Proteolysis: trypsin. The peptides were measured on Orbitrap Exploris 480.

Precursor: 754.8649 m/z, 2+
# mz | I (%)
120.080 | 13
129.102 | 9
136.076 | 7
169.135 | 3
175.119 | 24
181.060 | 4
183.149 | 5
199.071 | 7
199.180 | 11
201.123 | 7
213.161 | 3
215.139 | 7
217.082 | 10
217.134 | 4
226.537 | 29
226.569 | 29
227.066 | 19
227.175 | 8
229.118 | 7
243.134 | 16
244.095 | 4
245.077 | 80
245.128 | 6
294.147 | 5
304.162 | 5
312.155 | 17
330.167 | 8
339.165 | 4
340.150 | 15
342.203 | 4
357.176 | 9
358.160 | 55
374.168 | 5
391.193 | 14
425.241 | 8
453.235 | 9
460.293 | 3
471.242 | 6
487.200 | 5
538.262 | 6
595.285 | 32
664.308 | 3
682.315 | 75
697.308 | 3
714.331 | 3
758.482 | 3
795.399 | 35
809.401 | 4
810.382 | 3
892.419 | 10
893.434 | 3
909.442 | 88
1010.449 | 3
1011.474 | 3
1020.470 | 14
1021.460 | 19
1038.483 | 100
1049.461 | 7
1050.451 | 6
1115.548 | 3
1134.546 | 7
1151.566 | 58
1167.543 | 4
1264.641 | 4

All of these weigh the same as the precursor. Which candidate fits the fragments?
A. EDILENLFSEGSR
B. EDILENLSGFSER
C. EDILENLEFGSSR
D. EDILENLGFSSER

Candidate B, EDILENLSGFSER. The b and y ion matches total 11 for A, 15 for B, 11 for C and 13 for D.

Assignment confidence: 0.99
Peak labels: imm(F) (120.08), y1 (175.12), internal-IL-CO (199.18), internal-LS (201.12), internal-LE-CO (215.14), a2 (217.08), b2-H2O (227.07), internal-IL (227.18), internal-DI (229.12), internal-LE (243.13), internal-EN (244.10), b2 (245.08), y2 (304.16), a3 (330.17), internal-LEN-H2O (339.17), b3-H2O (340.15), internal-DIL (342.20), internal-LEN (357.18), b3 (358.16), y3-NH3 (374.17), y3 (391.19), b4-H2O (453.24), b4 (471.24), y4 (538.26), y5 (595.29), y6-H2O (664.31), y6 (682.32), b6-NH3 (697.31), b6 (714.33), y7 (795.40), b7-H2O (809.40), b7-NH3 (810.38), y8-NH3 (892.42), y8 (909.44), y9-H2O (1020.47), y9-NH3 (1021.46), y9 (1038.48), y10-NH3 (1134.55), y10 (1151.57), y11 (1264.64)